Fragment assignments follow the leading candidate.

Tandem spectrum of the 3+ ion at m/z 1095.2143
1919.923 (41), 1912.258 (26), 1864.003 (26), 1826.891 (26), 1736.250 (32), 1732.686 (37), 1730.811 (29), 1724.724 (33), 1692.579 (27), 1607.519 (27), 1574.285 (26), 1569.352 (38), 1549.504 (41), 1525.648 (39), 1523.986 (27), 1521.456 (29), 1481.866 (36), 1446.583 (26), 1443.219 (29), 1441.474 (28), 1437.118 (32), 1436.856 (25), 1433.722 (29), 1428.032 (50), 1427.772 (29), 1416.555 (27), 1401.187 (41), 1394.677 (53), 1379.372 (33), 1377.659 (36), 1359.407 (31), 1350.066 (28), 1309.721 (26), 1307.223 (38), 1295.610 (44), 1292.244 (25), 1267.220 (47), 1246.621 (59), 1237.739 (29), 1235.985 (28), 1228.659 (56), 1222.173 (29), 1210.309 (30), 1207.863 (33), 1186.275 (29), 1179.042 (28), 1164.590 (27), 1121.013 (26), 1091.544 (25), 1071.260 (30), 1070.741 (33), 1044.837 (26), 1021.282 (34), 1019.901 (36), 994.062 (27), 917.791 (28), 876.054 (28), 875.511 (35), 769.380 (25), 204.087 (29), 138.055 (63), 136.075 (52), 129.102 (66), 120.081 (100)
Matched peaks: none
Rank 1: unknown
Neutral mass: 3282.621 Da

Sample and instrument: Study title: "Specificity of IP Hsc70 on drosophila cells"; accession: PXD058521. Species: Drosophila melanogaster. Sample details: material: cells. Proteins were subjected to digestion with trypsin. MS instrument: Q Exactive HF | fragmentation: HCD.